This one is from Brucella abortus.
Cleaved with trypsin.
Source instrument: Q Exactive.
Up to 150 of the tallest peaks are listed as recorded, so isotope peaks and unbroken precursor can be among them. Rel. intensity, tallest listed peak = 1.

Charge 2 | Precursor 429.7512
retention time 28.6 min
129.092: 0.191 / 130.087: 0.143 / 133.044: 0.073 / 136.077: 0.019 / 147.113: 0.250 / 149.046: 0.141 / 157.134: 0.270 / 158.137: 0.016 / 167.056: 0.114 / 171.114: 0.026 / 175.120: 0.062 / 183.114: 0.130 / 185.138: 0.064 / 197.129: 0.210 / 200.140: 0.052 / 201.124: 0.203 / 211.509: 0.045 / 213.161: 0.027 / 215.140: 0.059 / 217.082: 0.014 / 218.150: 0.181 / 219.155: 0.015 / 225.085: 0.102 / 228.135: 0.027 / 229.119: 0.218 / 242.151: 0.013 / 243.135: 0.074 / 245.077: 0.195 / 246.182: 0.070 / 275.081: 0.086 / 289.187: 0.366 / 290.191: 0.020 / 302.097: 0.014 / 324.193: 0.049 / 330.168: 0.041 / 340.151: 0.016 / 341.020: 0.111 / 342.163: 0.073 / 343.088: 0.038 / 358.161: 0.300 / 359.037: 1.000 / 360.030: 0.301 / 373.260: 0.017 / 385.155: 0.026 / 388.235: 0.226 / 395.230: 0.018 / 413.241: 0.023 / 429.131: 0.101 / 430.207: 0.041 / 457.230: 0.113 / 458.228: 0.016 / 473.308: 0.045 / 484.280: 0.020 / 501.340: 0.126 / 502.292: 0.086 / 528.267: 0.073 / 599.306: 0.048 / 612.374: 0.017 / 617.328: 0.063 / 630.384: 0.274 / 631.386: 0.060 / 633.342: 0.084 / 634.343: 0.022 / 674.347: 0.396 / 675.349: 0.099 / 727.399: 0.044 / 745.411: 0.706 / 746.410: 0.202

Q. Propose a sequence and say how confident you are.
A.
1) IDELVAAK, 99%

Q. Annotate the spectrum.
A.
147.11	y1
218.15	y2
289.19	y3
501.34	y5
630.38	y6
745.41	y7
229.12	b2
358.16	b3
130.09	y1-NH3
200.14	y2-H2O
612.37	y6-H2O
727.40	y7-H2O
340.15	b3-H2O
201.12	a2
330.17	a3
413.24	internal ELVA
457.23	internal DELV
219.16	y2 isotope
290.19	y3 isotope
631.39	y6 isotope
746.41	y7 isotope
Probable second peptide in the scan: ALGDEVVR (2+, m/z 429.74): y1 175.12, b3 242.15, y3 373.26, y5 617.33, y6 674.35